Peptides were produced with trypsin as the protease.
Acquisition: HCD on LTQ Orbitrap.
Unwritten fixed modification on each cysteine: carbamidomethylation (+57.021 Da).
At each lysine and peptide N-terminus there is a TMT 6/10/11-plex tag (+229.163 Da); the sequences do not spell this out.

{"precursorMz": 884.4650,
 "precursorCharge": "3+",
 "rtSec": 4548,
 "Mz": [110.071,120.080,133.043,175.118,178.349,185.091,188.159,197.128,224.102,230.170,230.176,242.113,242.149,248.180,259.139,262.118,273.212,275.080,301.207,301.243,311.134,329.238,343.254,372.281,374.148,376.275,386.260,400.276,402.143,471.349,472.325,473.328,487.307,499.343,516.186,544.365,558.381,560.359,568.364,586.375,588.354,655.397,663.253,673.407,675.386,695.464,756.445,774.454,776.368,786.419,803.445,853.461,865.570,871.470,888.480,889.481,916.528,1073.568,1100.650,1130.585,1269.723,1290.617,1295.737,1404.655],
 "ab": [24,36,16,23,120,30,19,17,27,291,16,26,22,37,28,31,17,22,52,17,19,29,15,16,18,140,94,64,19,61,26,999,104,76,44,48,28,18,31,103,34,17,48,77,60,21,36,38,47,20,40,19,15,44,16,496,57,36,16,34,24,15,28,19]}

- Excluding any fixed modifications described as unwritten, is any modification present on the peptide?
  The answer is no.

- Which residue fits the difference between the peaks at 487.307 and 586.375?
  The difference is 99.068, which corresponds to valine (V), residue mass 99.068.

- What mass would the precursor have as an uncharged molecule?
  Subtract 1.00728 from the m/z and multiply the result by 3: 2650.373 Da.

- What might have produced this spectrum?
  AVSVSTDPSGCNFAILQSDPK
Est. probability: 0.99
Competing matches: none

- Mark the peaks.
  473.328: y2, 889.481: b7, 230.170: cleaved tag, 376.275: y1, 487.307: b3, 586.375: b4, 673.407: b5, 400.276: b2, 675.386: y4, 916.528: y6, 301.207: b1, 663.253: int. PSGCNF, 516.186: int. PSGCN, 871.470: b7-H2O, 803.445: y5, 774.454: b6, 756.445: b6-H2O, 120.080: imm(F), 1073.568: b9, 1130.585: b10, 588.354: y3, 262.118: int. NF, 568.364: b4-H2O, 185.091: int. PS, 558.381: a4, 224.102: int. PSG-H2O, 242.113: int. PSG, 275.080: int. CN, 242.149: int. LQ, 786.419: y5-NH3, 1404.655: b12, 402.143: int. PSGC, 655.397: b5-H2O, 273.212: a1, 1100.650: y8, 372.281: a2, 133.043: imm(C(cam)), 1290.617: b11

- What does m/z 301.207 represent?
  The ion at m/z 301.207 is b1, corresponding to the first residue (A), charge 1+.

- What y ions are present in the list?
  y1, y2, y3, y4, y5, y6 and y8.

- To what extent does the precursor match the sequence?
  A theoretical m/z of 884.4632 puts the error at +2.0 ppm.